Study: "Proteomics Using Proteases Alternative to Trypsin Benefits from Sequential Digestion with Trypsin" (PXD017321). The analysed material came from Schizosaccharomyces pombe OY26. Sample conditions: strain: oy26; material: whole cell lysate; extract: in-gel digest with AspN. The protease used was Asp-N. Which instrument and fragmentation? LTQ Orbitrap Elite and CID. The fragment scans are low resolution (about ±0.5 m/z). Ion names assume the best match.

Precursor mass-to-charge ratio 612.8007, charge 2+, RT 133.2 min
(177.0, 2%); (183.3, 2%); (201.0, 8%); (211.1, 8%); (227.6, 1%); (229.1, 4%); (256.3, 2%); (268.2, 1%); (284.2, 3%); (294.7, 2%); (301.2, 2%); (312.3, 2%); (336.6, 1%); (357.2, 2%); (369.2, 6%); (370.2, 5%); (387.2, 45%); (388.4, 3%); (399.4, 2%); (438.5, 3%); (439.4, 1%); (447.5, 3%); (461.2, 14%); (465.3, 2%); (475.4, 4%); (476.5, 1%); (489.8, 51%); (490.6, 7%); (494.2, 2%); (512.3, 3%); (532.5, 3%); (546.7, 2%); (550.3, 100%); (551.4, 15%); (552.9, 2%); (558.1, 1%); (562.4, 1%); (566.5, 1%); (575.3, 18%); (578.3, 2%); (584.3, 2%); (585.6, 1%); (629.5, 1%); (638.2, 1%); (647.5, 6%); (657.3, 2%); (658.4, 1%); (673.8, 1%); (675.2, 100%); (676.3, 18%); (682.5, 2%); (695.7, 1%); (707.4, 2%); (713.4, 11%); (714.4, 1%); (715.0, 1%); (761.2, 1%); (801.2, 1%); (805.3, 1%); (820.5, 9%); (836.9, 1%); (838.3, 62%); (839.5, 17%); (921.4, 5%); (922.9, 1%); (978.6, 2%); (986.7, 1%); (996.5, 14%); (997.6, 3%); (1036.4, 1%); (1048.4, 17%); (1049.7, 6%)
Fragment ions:
675.2: b5
550.3: y5
838.3: b6
387.2: y4
676.3: b5 isotope
1048.4: b8
551.4: y5 isotope
996.5: y8
713.4: y6
820.5: b6-H2O
201.0: a2
211.1: b2-H2O
369.2: y4-H2O
229.1: b2
512.3: b4
997.6: y8 isotope
657.3: b5-H2O
978.6: y8-H2O
494.2: b4-H2O
714.4: y6 isotope
658.4: b5-H2O isotope
Peptide matches: {"DLPWYYPLTG": "99%"}
Modified residues: none
Theoretical neutral mass: 1223.5863 Da
Error: +0.5 ppm
Share of listed intensity explained: 68%
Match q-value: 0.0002
Protein: Sterol 24-C-methyltransferase erg6 (erg6, O14321)
Position in protein: 289-298
Species: Schizosaccharomyces pombe
Measured neutral mass: 1223.587 Da
Stretches of unproven order: D1-L2, P3-W4, P7-L8, T9-G10